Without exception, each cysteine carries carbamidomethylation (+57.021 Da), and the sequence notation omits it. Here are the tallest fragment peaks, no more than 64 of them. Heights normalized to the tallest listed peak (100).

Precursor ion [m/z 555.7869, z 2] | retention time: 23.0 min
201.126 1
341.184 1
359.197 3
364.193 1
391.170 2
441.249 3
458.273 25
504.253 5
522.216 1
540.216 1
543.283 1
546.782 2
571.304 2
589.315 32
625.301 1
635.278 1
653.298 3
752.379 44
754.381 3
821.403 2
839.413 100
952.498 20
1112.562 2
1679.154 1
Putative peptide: SAISYMPSVR (prob. 99%)
Chemical formula: C48H79N13O15S
Calculated monoisotopic mass: 1109.5539 Da
Explained intensity: 94%
Backbone bonds with an ion: 5 of 9
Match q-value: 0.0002
Observed mass: 1109.559 Da
Order not shown by the fragments: S1-A2, P7-R10
Peak labels:
y4 458.273
y5 589.315
y6 752.379
y7 839.413
y8 952.498
b4 359.197
b6 653.298
y4-NH3 441.249
y5-H2O 571.304
y7-H2O 821.403
b4-H2O 341.184
b5-H2O 504.253
a6 625.301
p-H2O^2+ 546.782
int. IS 201.126

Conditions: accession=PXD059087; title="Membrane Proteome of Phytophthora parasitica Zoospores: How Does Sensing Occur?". This sample is of Phytophthora nicotianae origin. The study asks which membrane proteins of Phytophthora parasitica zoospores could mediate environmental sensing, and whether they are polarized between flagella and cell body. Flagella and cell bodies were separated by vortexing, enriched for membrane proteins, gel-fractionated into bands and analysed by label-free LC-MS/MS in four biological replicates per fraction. Conditions of this sample: material: zoospore flagella membrane fraction; time: zoospore stage; medium: V8 liquid medium, then 2% water agar for 7 days, zoospores released in water; extract: membrane-enriched (Mem-PER), SDS-PAGE gel band in-gel tryptic digest. The enzyme used for digestion was trypsin. The mass spectrometer used for acquisition was timsTOF Pro.